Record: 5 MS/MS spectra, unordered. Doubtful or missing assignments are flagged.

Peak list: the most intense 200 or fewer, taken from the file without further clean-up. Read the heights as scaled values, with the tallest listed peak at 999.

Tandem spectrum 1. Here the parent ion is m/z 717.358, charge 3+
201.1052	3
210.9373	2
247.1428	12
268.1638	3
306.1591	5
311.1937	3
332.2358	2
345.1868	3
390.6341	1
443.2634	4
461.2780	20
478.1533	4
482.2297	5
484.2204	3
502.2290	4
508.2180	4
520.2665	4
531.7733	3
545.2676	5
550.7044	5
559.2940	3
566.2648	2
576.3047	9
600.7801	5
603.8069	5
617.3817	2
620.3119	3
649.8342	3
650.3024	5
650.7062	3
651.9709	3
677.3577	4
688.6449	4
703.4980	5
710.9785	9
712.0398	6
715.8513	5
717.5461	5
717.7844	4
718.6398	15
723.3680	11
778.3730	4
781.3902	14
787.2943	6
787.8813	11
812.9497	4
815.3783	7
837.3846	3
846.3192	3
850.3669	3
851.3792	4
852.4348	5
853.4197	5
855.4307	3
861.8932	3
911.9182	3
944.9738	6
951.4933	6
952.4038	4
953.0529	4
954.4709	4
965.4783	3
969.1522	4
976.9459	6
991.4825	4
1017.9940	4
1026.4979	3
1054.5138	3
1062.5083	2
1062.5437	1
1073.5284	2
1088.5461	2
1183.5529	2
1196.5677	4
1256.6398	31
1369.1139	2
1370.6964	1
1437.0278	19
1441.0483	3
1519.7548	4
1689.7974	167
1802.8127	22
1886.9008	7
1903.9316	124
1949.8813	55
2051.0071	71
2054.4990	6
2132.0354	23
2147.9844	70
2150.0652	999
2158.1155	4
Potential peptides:
#1 VFK[hydroxyisobutyryl]DGFNPAHVEAGLYGSR: low
Identified fragments: 247.1428: b2; 443.2634: b3-18; 461.2780: b3; 482.2297: y4; 531.7733: b9^2; 576.3047: b4; 620.3119: y12-17^2; 649.8342: b11^2; 723.3680: y7; 778.3730: b14^2; 787.8813: y15^2; 852.4348: y8; 944.9738: b17^2; 951.4933: y9; 991.4825: b8; 1062.5083: b9; 1088.5461: y10; 1256.6398: y12; 1370.6964: y13; 1689.7974: y16; 1886.9008: y17-17; 1903.9316: y17; 2051.0071: y18; 2150.0652: precursor

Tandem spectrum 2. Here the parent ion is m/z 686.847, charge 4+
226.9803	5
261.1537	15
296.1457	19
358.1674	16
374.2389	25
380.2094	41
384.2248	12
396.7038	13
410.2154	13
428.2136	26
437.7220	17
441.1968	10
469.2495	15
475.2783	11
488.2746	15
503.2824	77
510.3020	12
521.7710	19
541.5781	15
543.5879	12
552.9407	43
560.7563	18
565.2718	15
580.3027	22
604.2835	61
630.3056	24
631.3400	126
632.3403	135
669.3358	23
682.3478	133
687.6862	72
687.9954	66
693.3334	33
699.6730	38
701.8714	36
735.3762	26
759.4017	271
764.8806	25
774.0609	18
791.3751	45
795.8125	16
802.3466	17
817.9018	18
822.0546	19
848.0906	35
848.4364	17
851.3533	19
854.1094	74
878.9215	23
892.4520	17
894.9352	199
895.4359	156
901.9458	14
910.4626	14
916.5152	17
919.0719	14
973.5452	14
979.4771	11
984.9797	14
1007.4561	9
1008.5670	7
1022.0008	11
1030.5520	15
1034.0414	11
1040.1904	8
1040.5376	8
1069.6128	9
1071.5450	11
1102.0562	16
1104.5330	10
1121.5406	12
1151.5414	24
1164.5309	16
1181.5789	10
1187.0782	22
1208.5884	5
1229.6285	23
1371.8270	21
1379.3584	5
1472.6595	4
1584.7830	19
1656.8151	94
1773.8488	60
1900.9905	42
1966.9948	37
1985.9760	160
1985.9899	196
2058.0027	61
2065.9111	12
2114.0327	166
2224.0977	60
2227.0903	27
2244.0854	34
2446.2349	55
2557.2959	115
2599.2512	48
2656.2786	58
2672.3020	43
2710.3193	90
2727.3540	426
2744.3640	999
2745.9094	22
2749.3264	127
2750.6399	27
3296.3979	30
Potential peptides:
#1 ADLQNHLDTAQHALQDK[hydroxyisobutyryl]QQELNK: high
Identified fragments: 261.1537: y2; 374.2389: y3; 380.2094: y6^2; 396.7038: b7^2; 428.2136: b4; 503.2824: y4; 552.9407: b15^3; 604.2835: b11^2; 631.3400: y5; 682.3478: precursor-18^4; 759.4017: y6; 764.8806: b14^2; 910.4626: y15-18^2; 973.5452: y7; 984.9797: b17-17^2; 1071.5450: y8-17; 1102.0562: y18^2; 1121.5406: b19^2; 1656.8151: b15; 1985.9760: b17; 2114.0327: b18; 2224.0977: b19-18; 2656.2786: y22-17; 2744.3640: precursor

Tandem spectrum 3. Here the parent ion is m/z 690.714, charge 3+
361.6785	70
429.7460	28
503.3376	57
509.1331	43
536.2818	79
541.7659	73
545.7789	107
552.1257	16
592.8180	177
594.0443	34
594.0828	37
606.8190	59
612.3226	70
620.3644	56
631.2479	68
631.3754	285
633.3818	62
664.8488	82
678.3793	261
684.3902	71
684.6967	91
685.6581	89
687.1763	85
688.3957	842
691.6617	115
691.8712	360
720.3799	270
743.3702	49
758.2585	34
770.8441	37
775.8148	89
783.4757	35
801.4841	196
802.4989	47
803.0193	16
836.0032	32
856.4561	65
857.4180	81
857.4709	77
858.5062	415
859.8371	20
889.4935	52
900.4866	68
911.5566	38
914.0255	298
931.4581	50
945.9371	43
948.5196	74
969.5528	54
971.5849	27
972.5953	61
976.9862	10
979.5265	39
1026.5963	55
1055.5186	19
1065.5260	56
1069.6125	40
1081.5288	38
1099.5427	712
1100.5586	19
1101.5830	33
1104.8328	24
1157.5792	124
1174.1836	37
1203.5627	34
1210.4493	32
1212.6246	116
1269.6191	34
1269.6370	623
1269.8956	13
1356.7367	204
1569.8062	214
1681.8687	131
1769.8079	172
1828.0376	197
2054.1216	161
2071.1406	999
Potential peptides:
#1 DQLDHIYK[hydroxyisobutyryl]IGIGELITR: high
Identified fragments: 361.6785: b6^2; 541.7659: b8-17^2; 606.8190: b9^2; 631.3754: y5; 684.6967: precursor-18^3; 688.3957: y6; 720.3799: b12^2; 783.4757: y7-18; 801.4841: y7; 857.4709: y14^2; 858.5062: y8; 914.0255: y15^2; 948.5196: b16^2; 969.5528: y16-17^2; 971.5849: y9; 1081.5288: b8-18; 1099.5427: b8; 1212.6246: b9; 1269.6370: b10; 1681.8687: b14

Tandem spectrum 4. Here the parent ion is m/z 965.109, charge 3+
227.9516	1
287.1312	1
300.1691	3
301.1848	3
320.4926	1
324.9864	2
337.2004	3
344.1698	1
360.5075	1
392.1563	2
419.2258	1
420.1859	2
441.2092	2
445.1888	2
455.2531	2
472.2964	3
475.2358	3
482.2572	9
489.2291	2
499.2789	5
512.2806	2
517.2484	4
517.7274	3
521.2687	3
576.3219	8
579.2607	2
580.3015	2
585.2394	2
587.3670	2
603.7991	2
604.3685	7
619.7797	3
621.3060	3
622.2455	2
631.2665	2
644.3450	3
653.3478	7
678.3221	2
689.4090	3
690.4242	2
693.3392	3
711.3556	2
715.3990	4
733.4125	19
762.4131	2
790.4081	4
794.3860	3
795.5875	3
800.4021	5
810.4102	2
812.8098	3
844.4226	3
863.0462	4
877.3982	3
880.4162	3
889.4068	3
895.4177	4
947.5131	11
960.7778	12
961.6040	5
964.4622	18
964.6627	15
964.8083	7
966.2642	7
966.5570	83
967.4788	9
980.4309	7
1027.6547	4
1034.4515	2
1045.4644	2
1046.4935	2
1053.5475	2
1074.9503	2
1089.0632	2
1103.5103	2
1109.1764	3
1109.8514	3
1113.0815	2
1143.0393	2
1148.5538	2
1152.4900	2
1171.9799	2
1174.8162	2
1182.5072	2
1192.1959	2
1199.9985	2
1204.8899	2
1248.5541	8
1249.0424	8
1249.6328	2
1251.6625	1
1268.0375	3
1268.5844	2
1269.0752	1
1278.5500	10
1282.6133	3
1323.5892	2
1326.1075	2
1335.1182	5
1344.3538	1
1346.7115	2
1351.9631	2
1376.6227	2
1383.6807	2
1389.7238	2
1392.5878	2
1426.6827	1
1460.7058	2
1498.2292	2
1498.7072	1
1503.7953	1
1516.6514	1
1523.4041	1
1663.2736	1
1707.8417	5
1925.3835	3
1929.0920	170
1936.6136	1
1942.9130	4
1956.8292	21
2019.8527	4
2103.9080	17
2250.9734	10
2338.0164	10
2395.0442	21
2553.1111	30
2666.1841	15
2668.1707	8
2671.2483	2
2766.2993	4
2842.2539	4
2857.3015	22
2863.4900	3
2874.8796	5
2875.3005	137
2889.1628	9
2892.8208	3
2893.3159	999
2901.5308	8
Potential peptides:
#1 QVIGTGSFFPK[hydroxyisobutyryl]GEDFYC[Carbamidomethyl]VTC[Carbamidomethyl]HETK: very low
Identified fragments: 482.2572: b5-17; 499.2789: b5; 517.7274: y8^2; 644.3450: b12-18^2; 653.3478: b12^2; 762.4131: a8; 790.4081: b8; 889.4068: y22^3; 1034.4515: y8; 1248.5541: y20^2; 1268.0375: y21-18^2; 1323.5892: b22^2; 1956.8292: y15; 2103.9080: y16; 2250.9734: y17; 2338.0164: y18; 2395.0442: y19; 2553.1111: y21; 2666.1841: y22; 2893.3159: precursor

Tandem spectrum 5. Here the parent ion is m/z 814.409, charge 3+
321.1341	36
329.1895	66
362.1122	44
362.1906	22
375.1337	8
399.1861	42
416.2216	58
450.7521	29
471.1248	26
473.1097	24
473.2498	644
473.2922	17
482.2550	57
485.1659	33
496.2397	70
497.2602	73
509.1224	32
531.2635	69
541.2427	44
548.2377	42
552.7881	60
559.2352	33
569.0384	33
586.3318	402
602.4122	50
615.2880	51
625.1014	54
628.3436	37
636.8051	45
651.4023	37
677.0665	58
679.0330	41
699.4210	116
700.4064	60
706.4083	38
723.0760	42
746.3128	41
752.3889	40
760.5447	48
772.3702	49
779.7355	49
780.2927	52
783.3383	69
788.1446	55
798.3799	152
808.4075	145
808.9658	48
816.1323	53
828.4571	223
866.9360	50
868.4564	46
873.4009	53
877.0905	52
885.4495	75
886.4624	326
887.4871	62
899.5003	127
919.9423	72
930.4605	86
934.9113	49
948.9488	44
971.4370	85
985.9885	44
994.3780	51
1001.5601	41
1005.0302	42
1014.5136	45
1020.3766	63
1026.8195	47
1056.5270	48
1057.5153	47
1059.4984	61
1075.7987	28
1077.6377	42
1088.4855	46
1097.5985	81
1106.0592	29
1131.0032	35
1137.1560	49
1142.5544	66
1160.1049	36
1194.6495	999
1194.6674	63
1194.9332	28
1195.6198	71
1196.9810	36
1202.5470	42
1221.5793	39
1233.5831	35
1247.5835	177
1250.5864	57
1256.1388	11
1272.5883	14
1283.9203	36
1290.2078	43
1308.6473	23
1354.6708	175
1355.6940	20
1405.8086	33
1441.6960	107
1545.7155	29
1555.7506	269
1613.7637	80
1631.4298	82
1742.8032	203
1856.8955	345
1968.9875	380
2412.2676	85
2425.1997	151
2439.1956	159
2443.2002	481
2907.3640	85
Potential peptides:
#1 FYTFLK[hydroxyisobutyryl]NSC[Carbamidomethyl]PPTAELLGSPGR: high
Identified fragments: 329.1895: y3; 362.1122: int. NSC[Carbamidomethyl]; 399.1861: int. PTAE; 416.2216: y4; 473.2498: y5; 496.2397: int. PPTAE; 541.2427: b4-18; 586.3318: y6; 615.2880: b9-18^2; 699.4210: y7; 798.3799: b13-18^2; 808.4075: precursor-18^3; 828.4571: y8; 868.4564: b6-18; 885.4495: y16^2; 886.4624: b6; 899.5003: y9; 919.9423: b15-17^2; 1057.5153: y19-17^2; 1097.5985: y11; 1194.6495: y12; 1247.5835: b9; 1354.6708: y13; 1441.6960: b11; 1555.7506: y15; 1613.7637: b13; 1742.8032: b14; 1968.9875: b16

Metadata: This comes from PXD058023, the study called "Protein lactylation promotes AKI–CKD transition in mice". Origin (species): Mus musculus. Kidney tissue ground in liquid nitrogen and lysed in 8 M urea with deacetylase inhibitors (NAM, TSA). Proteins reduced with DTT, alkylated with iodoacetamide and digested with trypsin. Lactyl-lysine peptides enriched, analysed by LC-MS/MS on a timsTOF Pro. Proteins were subjected to digestion with trypsin. MS/MS acquired on timsTOF Pro. The software merged each recognised isotope cluster into one peak at charge 1.